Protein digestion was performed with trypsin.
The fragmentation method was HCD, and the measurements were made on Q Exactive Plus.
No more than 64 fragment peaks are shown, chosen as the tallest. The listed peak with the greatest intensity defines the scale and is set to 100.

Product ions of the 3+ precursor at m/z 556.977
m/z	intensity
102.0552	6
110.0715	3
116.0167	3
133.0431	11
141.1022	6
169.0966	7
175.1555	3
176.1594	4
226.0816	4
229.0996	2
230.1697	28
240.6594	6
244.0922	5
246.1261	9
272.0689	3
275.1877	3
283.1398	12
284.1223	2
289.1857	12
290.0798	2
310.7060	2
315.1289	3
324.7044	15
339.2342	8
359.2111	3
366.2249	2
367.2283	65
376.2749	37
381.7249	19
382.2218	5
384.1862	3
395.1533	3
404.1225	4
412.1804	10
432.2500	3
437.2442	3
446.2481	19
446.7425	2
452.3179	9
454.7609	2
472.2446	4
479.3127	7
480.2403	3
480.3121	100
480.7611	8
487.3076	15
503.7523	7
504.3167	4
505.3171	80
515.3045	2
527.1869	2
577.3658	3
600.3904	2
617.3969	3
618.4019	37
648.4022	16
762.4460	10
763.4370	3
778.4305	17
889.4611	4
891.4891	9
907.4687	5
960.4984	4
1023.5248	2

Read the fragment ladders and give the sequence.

Precursor neutral mass is 1667.909 Da (m/z 556.977, charge state 3+).

For the y series, read from the C-terminus and start from water plus a proton (19.018):
y1 376.2749: +357.2571 = K(+229.16)
y2 505.3171: +129.0422 = E
y3 618.4019: +113.0848 = L/I
y4 778.4305: +160.0286 = C(+57.02)
y5 907.4687: +129.0382 = E
The gap from the last y ion to the whole peptide (MH+) is 761.45, which corresponds to a gap, not read here

b ladder, starting at 1.007 for a proton, read from the N-terminus:
b1 367.2283: +366.2210 = H with the terminal +229.16
b2 480.3121: +113.0838 = L/I
b3 577.3658: +97.0537 = P
b4 648.4022: +71.0364 = A
b5 762.4460: +114.0438 = N
b6 891.4891: +129.0431 = E

Calculated mass 1667.907 Da; matched peptide (tmt)-HIPANEC(cam)IEK(tmt). The steps do not tell L from I, so the letters chosen there are not shown by the ladders.

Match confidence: firm
Matched peaks: [(376.2749, "y1"), (505.3171, "y2"), (618.4019, "y3"), (778.4305, "y4"), (907.4687, "y5"), (367.2283, "b1"), (480.3121, "b2"), (240.6594, "b2 2+"), (577.3658, "b3"), (289.1857, "b3 2+"), (648.4022, "b4"), (324.7044, "b4 2+"), (762.4460, "b5"), (381.7249, "b5 2+"), (891.4891, "b6"), (446.2481, "b6 2+"), (487.3076, "y2-H2O"), (600.3904, "y3-H2O"), (889.4611, "y5-H2O"), (437.2442, "b6-H2O 2+"), (339.2342, "a1"), (452.3179, "a2"), (141.1022, "internal PA-CO"), (169.0966, "internal PA"), (226.0816, "internal NE-H2O"), (244.0922, "internal NE"), (272.0689, "internal EC(cam)-H2O"), (283.1398, "internal PAN"), (290.0798, "internal EC(cam)"), (315.1289, "internal ANE"), (404.1225, "internal NEC(cam)"), (412.1804, "internal PANE"), (102.0552, "imm E"), (110.0715, "imm H"), (133.0431, "imm C(cam)"), (230.1697, "intact tag")]